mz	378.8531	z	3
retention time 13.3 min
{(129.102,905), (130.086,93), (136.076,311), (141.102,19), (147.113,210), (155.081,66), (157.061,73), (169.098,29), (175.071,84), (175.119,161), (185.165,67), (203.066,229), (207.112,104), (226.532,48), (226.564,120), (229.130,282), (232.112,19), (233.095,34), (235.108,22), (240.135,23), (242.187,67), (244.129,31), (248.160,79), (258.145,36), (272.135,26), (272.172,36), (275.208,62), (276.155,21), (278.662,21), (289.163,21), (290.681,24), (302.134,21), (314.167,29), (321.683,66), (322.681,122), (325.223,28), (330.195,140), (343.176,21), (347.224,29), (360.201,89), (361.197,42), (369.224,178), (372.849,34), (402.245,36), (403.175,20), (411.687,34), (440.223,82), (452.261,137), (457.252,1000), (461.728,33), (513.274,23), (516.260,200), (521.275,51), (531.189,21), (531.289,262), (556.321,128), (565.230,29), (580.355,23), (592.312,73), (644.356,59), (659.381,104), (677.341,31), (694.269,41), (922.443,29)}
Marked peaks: y1 = 147.113 | y2 = 276.155 | y4 = 565.230 | y5 = 694.269 | y6(2+) = 411.687 | y1-H2O = 129.102 | y1-NH3 = 130.086 | y2-H2O = 258.145 | y6-NH3(2+) = 403.175 | precursor-H2O(3+) = 372.849
Suggested sequence: QALKEC(+57.02)EEK
Assignment confidence: 0.90
Also possible: none
Modified residues: carbamidomethylation on C6
Elemental formula: C46H79N13O18S
Calculated monoisotopic mass: 1133.5387 Da
Bond coverage: 5 of 8
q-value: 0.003
From protein: Pseudouridine-5'-phosphate glycosidase (psuG, H9UDN8)
Protein's organism: Fervidobacterium pennivorans

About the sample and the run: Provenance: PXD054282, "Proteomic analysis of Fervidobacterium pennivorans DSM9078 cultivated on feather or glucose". The sample was sourced from Fervidobacterium pennivorans DSM 9078. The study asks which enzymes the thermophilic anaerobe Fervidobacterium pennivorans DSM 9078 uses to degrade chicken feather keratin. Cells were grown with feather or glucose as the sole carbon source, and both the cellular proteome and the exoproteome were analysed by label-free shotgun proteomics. The sample: strain: DSM 9078; genome: CP003260. For digestion, trypsin was used. Which instrument? Orbitrap Exploris 480.